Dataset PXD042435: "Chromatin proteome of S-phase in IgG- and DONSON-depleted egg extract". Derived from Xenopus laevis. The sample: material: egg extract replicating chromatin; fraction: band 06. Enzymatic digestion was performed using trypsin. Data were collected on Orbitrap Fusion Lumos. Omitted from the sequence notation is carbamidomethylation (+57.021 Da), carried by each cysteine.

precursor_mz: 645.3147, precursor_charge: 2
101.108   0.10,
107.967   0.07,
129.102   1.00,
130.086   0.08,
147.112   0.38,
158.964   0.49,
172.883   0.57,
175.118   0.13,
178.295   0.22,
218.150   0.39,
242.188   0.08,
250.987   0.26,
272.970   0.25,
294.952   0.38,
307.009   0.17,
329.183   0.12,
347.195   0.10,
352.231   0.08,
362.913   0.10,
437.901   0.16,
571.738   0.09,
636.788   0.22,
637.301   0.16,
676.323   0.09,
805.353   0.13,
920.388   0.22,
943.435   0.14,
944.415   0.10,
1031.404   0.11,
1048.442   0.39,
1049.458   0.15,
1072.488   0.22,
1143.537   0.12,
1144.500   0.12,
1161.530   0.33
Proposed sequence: KLQDEEAEEAK 99%
Modifications: none | Precursor mass error: +0.1 ppm | Matched intensity: 54% | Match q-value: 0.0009 | Precursor neutral mass: 1288.615 Da
What each peak is: 101.108 (a1); 129.102 (y1-H2O); 130.086 (y1-NH3); 147.112 (y1); 218.150 (y2); 242.188 (b2); 329.183 (y3-H2O); 347.195 (y3); 352.231 (b3-H2O); 676.323 (y6); 805.353 (y7); 920.388 (y8); 943.435 (b8); 1031.404 (y9-NH3); 1048.442 (y9); 1072.488 (b9); 1143.537 (b10); 1144.500 (y10-NH3); 1161.530 (y10)